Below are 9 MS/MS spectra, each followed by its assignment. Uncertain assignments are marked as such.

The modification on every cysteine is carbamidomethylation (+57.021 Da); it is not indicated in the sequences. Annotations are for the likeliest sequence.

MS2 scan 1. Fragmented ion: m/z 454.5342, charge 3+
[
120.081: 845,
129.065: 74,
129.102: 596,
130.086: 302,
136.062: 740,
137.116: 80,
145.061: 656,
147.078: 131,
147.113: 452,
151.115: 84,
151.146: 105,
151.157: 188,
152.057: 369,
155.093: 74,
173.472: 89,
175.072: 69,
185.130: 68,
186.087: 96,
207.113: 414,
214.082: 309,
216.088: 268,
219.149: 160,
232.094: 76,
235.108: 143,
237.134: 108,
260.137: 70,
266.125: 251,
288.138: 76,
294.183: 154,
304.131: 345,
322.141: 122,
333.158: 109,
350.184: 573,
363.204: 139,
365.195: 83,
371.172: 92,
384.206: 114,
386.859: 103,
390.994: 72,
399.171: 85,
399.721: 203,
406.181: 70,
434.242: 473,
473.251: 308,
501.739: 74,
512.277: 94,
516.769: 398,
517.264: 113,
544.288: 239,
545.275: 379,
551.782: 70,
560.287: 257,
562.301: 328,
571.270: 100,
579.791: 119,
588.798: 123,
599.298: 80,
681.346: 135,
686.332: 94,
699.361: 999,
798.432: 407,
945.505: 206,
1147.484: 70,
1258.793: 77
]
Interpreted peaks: y1 = 147.113; y2 = 294.183; y6^2 = 399.171; b2 = 145.061; b3 = 232.094; y1-H2O = 129.102; y1-NH3 = 130.086; y3-H3PO4 = 363.204; y4-H3PO4 = 434.242; y5-H3PO4 = 562.301; y6-H3PO4 = 699.361; y6-H3PO4^2 = 350.184; y7-H3PO4 = 798.432; y7-H3PO4^2 = 399.721; y8-H3PO4^2 = 473.251; y9-H3PO4^2 = 516.769; y10-H3PO4^2 = 560.287; y11-H3PO4^2 = 588.798; b3-H2O = 214.082; internal SS-CO = 147.078; internal SS = 175.072; internal SF-CO = 207.113; internal SF = 235.108; internal VH = 237.134; internal HQ = 266.125; internal SSF-H2O = 304.131; internal SSF = 322.141; internal VHQ = 365.195; internal FVH = 384.206; imm. F = 120.081; y9-H3PO4^2+i = 517.264
Putative IDs:
  SGSSFVHQAS[Phospho]FK, confident
Modified residues: phosphorylation on S10
Chemical formula: C57H85N16O21P
Explained intensity: 67%
Bonds covered: 5 of 11
Precursor neutral mass: 1360.581 Da

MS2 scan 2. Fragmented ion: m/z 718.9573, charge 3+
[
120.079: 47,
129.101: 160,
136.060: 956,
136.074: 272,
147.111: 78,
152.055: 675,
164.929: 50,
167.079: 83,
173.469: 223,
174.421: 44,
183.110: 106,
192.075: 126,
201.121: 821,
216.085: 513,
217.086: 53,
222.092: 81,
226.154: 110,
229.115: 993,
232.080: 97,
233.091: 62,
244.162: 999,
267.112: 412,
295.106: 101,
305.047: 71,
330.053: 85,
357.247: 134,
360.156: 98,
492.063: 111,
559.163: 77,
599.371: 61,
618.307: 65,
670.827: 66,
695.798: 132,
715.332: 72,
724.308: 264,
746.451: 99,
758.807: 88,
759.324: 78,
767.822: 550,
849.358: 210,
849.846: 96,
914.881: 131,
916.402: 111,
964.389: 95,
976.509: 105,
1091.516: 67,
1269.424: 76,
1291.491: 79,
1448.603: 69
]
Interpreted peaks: y1 = 147.111; y2 = 244.162; y3 = 357.247; y5 = 599.371; y6 = 746.451; y8 = 976.509; y9 = 1091.516; b2 = 229.115; b3 = 360.156; y1-H2O = 129.101; y2-H2O = 226.154; y12-H3PO4^2 = 695.798; y13-H3PO4^2 = 724.308; y14-H3PO4^2 = 767.822; y15-H3PO4^2 = 849.358; y16-H3PO4^2 = 914.881; a2 = 201.121; internal MY-CO = 267.112; internal MY = 295.106; imm. F = 120.079; imm. Y = 136.074; y15-H3PO4^2+i = 849.846
Putative IDs:
  VEMYSGS[Phospho]DDDDDFNKLPK, confident
Modified residues: phosphorylation on S7
Chemical formula: C88H132N21O38PS
Explained intensity: 59%
Bonds covered: 9 of 17
Precursor neutral mass: 2153.850 Da

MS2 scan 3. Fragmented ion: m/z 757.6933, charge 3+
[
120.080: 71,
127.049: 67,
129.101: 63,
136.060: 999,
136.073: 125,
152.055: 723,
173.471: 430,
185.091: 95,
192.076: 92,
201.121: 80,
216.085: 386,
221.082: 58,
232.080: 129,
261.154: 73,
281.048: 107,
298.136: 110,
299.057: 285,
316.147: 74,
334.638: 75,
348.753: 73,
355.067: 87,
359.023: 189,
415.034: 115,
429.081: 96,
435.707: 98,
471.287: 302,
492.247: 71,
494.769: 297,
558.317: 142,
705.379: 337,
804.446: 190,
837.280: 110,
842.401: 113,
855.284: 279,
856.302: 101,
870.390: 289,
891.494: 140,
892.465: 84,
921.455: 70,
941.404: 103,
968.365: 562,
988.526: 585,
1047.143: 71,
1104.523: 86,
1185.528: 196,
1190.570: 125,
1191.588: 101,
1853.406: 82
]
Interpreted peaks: y2 = 261.154; y4 = 471.287; y5 = 558.317; y6 = 705.379; y7 = 804.446; y8 = 891.494; y9 = 988.526; y9^2 = 494.769; y11 = 1190.570; b8 = 855.284; b9 = 968.365; y1-H2O = 129.101; b2-H3PO4 = 127.049; b8-H2O = 837.280; b9-H3PO4 = 870.390; b9-H3PO4^2 = 435.707; b10-H3PO4^2 = 492.247; b12-H3PO4 = 1185.528; internal PS = 185.091; internal LS = 201.121; internal LSD-H2O = 298.136; internal LSD = 316.147; imm. F = 120.080; b8+i = 856.302; y11+i = 1191.588
Putative IDs:
  S[Phospho]GSDRNSAILSDPSVFSPLNK, possible
  SGS[Phospho]DRNSAILSDPSVFSPLNK, unlikely
  SGSDRNS[Phospho]AILSDPSVFSPLNK, unlikely
Precursor neutral mass: 2270.058 Da

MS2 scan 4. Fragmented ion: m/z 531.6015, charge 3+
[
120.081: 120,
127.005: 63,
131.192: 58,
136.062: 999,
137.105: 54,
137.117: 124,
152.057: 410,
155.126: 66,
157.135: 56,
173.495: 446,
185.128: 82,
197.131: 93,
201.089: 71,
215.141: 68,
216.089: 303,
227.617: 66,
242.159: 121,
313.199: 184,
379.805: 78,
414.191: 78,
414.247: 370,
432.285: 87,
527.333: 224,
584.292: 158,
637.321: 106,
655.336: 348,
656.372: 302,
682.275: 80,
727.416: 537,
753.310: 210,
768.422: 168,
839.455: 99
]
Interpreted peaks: y1 = 155.126; y2 = 242.159; y3 = 313.199; y4 = 414.247; y5 = 527.333; y6 = 656.372; y7 = 727.416; b6 = 682.275; b7 = 753.310; y1-H2O = 137.117; b6-H3PO4 = 584.292; b7-H3PO4 = 655.336; b8-H3PO4 = 768.422; b9-H3PO4 = 839.455; internal AL-CO = 157.135; internal AL = 185.128; internal IT-H2O = 197.131; internal AE = 201.089; internal IT = 215.141
Putative IDs:
  K[Label:13C(6)15N(2)]TGS[Phospho]YGALAEITASK[Label:13C(6)15N(2)], likely
  K[Label:13C(6)15N(2)]T[Phospho]GSYGALAEITASK[Label:13C(6)15N(2)], unlikely
Precursor neutral mass: 1591.783 Da

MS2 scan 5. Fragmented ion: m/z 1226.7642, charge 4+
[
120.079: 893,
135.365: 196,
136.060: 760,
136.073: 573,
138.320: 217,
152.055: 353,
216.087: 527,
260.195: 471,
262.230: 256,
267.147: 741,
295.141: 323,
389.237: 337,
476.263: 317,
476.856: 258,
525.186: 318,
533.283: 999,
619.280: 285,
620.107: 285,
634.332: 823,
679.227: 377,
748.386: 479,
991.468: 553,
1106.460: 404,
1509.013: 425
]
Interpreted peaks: no assignments
Putative IDs: unidentified
Precursor neutral mass: 4903.028 Da

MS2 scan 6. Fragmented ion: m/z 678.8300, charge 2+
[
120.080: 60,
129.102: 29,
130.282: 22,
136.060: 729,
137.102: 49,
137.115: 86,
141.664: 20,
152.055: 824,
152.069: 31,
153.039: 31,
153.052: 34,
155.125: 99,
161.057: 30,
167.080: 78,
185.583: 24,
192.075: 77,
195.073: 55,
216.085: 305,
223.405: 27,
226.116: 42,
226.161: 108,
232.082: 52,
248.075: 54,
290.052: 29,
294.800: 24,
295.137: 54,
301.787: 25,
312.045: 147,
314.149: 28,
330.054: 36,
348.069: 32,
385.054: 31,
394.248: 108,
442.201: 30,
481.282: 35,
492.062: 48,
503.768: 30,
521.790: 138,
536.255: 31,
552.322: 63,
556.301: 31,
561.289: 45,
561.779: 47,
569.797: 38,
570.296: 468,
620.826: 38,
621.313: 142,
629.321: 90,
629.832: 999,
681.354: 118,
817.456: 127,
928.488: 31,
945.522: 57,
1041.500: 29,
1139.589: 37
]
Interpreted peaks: y1 = 155.125; y2 = 226.161; y4 = 394.248; y5 = 481.282; y6 = 552.322; y7 = 681.354; y8 = 817.456; y9 = 945.522; y10^2 = 521.790; y1-H2O = 137.115; y9-NH3 = 928.488; y11-H3PO4^2 = 556.301; b3-H3PO4 = 314.149; b4-H3PO4 = 442.201; precursor-H3PO4^2 = 629.832; imm. F = 120.080
Putative IDs:
  FS[Phospho]PQK[Label:13C(6)15N(2)]EASPAAK[Label:13C(6)15N(2)], confident
Modified residues: phosphorylation on S2, a heavy SILAC label on K5 and a heavy SILAC label on K12
Chemical formula: C44[13C]12H90N11[15N]4O21P
Explained intensity: 35%
Bonds covered: 9 of 11
Precursor neutral mass: 1355.645 Da

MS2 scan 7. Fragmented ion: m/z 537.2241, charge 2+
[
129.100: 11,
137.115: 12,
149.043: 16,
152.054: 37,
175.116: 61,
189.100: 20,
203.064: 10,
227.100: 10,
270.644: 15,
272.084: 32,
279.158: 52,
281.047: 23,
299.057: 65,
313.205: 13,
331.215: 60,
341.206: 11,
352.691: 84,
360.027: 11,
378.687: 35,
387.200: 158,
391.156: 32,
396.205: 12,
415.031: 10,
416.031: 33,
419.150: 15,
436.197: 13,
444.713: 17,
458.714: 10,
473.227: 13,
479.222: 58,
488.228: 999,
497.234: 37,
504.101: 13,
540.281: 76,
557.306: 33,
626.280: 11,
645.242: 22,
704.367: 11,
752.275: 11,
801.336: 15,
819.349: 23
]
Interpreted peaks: y1 = 175.116; y2 = 331.215; y4 = 557.306; y4^2 = 279.158; y5 = 704.367; y5^2 = 352.691; b2 = 203.064; y2-H2O = 313.205; y4-NH3 = 540.281; y4-NH3^2 = 270.644; y6-H3PO4^2 = 387.200; y7-H3PO4^2 = 444.713; b3-H3PO4 = 272.084; b4-H3PO4 = 419.150; b6-H3PO4 = 645.242; b7-H3PO4 = 801.336; precursor-H3PO4^2 = 488.228; internal PE = 227.100
Putative IDs:
  SDS[Phospho]FPERR, confident
Modified residues: phosphorylation on S3
Chemical formula: C41H65N14O18P
Explained intensity: 76%
Bonds covered: 5 of 7
Precursor neutral mass: 1072.434 Da

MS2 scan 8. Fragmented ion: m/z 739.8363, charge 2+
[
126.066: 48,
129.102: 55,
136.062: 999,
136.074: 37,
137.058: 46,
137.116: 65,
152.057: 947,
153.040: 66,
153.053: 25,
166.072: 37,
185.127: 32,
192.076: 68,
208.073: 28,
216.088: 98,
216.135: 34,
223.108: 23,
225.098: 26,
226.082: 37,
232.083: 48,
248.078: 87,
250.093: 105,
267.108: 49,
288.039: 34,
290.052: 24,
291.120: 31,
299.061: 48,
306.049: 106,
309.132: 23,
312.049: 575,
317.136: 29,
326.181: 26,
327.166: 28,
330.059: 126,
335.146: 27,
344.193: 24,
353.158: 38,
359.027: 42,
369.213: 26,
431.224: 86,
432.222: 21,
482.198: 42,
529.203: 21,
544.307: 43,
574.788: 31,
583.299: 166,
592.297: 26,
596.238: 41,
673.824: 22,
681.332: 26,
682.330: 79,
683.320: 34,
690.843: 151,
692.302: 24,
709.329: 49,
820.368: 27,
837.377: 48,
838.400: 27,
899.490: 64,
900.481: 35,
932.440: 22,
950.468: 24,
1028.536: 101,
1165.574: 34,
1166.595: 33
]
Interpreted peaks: y4 = 529.203; b3 = 353.158; b4 = 482.198; b5 = 596.238; b6 = 709.329; b7 = 837.377; b8 = 950.468; y1-H2O = 129.102; y2-H2O = 216.135; y3-H2O = 344.193; y4-H3PO4 = 431.224; y5-H3PO4 = 544.307; y8-H3PO4 = 899.490; y9-H3PO4 = 1028.536; y10-H3PO4 = 1165.574; y10-H3PO4^2 = 583.299; y11-H2O^2 = 673.824; b3-H2O = 335.146; b6-NH3 = 692.302; b7-NH3 = 820.368; b8-H2O = 932.440; a6 = 681.332; precursor-H3PO4^2 = 690.843; y4-H3PO4+i = 432.222; y8-H3PO4+i = 900.481; y10-H3PO4+i = 1166.595
Putative IDs:
  NTHENIQLS[Phospho]QSK, possible
  NTHENIQLSQS[Phospho]K, possible
Precursor neutral mass: 1477.658 Da

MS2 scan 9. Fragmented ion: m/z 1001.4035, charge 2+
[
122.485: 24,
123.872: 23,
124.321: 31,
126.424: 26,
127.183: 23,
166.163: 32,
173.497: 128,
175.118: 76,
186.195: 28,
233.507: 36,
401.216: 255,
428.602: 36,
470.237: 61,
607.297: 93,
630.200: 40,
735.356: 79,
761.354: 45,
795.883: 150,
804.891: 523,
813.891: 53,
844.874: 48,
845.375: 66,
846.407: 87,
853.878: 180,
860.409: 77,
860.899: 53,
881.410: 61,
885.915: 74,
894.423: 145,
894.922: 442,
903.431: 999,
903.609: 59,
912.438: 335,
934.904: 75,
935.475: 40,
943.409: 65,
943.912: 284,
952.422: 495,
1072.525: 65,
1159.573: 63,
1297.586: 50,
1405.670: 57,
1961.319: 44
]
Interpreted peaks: y1 = 175.118; y3 = 401.216; y14^2 = 853.878; y4-H3PO4 = 470.237; y5-H3PO4 = 607.297; y6-H3PO4 = 735.356; y8-H3PO4 = 935.475; y9-H3PO4 = 1072.525; y10-H3PO4 = 1159.573; y14-H3PO4^2 = 804.891; y14-H2O^2 = 844.874; y14-NH3^2 = 845.375; precursor-H3PO4^2 = 952.422
Putative IDs:
  NT[Phospho]PSQHSHSIQHS[Phospho]PER, confident
Modified residues: phosphorylation on T2 and phosphorylation on S13
Chemical formula: C75H118N28O33P2
Explained intensity: 36%
Bonds covered: 3 of 15
Precursor neutral mass: 2000.792 Da

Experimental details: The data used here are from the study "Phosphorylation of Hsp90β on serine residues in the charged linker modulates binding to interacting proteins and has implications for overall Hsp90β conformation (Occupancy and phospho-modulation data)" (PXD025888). The sample was sourced from Homo sapiens. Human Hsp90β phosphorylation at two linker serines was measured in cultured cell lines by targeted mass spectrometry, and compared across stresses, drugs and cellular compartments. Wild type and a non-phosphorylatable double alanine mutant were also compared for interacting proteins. The mass spectrometer used for acquisition was Orbitrap Fusion.